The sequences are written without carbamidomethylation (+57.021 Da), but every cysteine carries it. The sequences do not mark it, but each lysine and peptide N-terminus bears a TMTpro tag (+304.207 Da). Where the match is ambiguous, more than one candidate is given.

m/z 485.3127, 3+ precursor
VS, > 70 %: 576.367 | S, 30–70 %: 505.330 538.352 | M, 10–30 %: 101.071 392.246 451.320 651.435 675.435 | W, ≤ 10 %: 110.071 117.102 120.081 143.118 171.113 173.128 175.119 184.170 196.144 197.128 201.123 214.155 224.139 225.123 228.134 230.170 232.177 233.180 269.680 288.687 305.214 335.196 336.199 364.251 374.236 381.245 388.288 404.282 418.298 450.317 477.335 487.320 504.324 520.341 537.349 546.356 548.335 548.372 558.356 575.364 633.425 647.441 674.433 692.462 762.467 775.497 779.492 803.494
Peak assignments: 101.071 = imm Q, 143.118 = int. AV-CO, 171.113 = int. AV, 173.128 = int. LS-CO, 201.123 = int. LS, 228.134 = int. VQ, 269.680 = y2(2+), 305.214 = cleaved tag, 364.251 = a1, 381.245 = y4-H2O(2+), 392.246 = b1, 451.320 = y1, 477.335 = a2, 487.320 = b2-H2O, 505.330 = b2, 520.341 = y2-H2O, 538.352 = y2, 548.372 = a3, 558.356 = b3-H2O, 576.367 = b3, 633.425 = y3-H2O, 647.441 = a4, 651.435 = y3, 675.435 = b4, 762.467 = y4-NH3, 775.497 = a5, 779.492 = y4, 803.494 = b5
Putative IDs:
- SLAVQLSK (99%)
Elemental formula: C53[13C]14H118N12[15N]4O18; Precursor error: +0.1 ppm; Share of listed intensity explained: 84%; Backbone bonds with an ion: 7 of 7; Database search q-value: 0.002; Species: Homo sapiens; Neutral mass: 1452.916 Da; Termini: one end was not made by the enzyme

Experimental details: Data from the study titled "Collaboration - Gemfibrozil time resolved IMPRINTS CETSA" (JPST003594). Sample species: Homo sapiens. Sample conditions: strain: PC3; fraction: 18. The peptides come from proteins digested with trypsin. How were the spectra acquired? On Q Exactive, using HCD.